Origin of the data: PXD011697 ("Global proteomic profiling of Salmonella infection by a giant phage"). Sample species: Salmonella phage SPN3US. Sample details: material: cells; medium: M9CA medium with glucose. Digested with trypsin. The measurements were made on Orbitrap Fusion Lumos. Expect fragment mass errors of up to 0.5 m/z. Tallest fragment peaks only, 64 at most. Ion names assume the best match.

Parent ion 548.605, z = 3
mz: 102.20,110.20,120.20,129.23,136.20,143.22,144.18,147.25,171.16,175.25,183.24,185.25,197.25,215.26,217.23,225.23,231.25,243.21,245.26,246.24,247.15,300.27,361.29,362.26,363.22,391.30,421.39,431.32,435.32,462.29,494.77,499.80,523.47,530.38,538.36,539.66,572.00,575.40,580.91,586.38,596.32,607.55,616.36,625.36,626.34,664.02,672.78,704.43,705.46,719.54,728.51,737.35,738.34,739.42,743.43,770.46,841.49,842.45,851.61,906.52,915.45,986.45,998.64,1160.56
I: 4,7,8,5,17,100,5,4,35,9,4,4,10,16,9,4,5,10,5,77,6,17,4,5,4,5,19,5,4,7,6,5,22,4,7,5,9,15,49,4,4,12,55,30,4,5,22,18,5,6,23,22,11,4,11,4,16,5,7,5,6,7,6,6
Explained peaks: 110.20 (immonium H), 120.20 (immonium F), 143.22 (a2), 171.16 (b2), 175.25 (y1), 246.24 (y2), 300.27 (b3), 361.29 (y3), 421.39 (y7^2), 462.29 (y4), 494.77 (y8^2), 523.47 (y9^2), 572.00 (y10-H2O^2), 575.40 (y5), 580.91 (y10^2), 607.55 (y11-H2O^2), 616.36 (y11^2), 672.78 (y12^2), 704.43 (y6), 705.46 (y6+i), 728.51 (y13-H2O^2), 737.35 (y13^2), 841.49 (y7), 842.45 (y7+i), 1160.56 (y10)
What it could be:
1. GIELAN(deam)GFHELTDAR (prob. 90%)
PTMs: deamidation on N6
Chemical formula: C71H110N20O25
Theoretical neutral mass: 1642.7951 Da
Matched intensity: 68%
Backbone bonds with an ion: 13 of 14
Measured neutral mass: 1642.793 Da
Order not fixed by the main ion series: G1-I2